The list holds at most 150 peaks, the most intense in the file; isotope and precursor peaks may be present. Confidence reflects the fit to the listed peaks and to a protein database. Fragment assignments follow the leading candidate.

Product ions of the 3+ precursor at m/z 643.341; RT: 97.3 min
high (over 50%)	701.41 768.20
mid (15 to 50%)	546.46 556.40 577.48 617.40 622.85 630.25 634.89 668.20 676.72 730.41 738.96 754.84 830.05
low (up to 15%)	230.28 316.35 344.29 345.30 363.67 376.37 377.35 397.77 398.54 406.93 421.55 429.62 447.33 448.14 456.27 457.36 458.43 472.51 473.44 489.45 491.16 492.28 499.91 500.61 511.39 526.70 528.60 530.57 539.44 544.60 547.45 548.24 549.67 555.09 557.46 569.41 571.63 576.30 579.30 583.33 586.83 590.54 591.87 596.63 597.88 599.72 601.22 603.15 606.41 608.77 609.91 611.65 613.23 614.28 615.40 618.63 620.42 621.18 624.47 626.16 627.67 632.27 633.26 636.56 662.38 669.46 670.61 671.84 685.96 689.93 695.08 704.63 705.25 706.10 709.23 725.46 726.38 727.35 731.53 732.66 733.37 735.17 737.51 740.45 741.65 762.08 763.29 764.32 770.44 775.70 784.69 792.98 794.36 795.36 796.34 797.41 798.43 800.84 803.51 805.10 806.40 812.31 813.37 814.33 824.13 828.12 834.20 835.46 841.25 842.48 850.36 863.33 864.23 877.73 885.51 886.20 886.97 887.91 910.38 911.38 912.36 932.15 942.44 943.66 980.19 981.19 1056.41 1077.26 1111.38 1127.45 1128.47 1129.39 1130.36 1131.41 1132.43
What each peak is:
m/z 548.24: y9^2+
m/z 676.72: y11^2+
m/z 448.14: b2
m/z 577.48: b3
m/z 544.60: b7^2+
m/z 754.84: b11^2+
m/z 828.12: b12^2+
m/z 877.73: b13^2+
m/z 630.25: y5-NH3
m/z 421.55: y7^2+ or y3
Possible sequences:
- [TMT6plex]-MSEWAPRPPPEFVR (highly likely, 95%)
Mods: a TMT 6/10/11-plex tag on the N-terminus | Molecular formula: C86[13C]4H135N22[15N]O22S | Cleavages seen: 7 of 13 | From protein: PRKR-interacting protein 1 (PRKRIP1, Q9H875) | Taxon: Homo sapiens | Observed mass: 1927.001 Da

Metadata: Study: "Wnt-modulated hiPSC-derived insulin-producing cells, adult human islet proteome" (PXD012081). organism=Homo sapiens. Recorded for this sample: run type: fraction series; material: hiPSC-derived pancreatic endocrine cells and adult pancreatic islets (mixed in TMT pool); extract: basic pH reversed-phase peptide fraction. The proteins were cleaved with trypsin. Instrument: Orbitrap Fusion; fragmentation: CID. MS2 resolution: low (0.5 m/z tolerance).